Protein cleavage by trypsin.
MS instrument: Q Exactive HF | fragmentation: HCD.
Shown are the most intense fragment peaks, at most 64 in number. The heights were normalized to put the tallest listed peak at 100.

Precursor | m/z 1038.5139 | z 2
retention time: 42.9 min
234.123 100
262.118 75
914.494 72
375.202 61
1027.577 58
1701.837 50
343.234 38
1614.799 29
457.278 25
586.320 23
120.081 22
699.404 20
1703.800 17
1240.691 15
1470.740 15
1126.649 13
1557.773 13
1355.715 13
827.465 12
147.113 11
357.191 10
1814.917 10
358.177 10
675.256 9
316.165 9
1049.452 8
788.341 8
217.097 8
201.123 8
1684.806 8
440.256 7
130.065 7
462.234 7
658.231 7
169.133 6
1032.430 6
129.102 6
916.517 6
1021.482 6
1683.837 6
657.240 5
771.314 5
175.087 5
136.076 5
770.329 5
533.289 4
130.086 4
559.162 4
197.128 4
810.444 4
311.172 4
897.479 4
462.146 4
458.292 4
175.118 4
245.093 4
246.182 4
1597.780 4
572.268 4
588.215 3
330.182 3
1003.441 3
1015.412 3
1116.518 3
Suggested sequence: NFLSGSDDNVISQIENPVK [99%]
Modifications: none | Calculated mass: 2075.0171 Da | Backbone bonds with an ion: 17 of 18 | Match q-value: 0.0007 | Observed mass: 2075.013 Da
Peak identities:
147.113	y1+
246.182	y2+
343.234	y3+
457.278	y4+
586.320	y5+
699.404	y6+
827.465	y7+
914.494	y8+
1027.577	y9+
1126.649	y10+
1240.691	y11+
1355.715	y12+
1470.740	y13+
1557.773	y14+
1614.799	y15+
1701.837	y16+
1814.917	y17+
262.118	b2+
375.202	b3+
462.234	b4+
1049.452	b10+
129.102	y1-H2O+
130.086	y1-NH3+
1597.780	y15-NH3+
1684.806	y16-NH3+
245.093	b2-NH3+
357.191	b3-H2O+
358.177	b3-NH3+
1032.430	b10-NH3+
234.123	a2+
169.133	int(PV-CO)
197.128	int(PV)
201.123	int(LS)
311.172	int(NPV)
120.081	imm(F)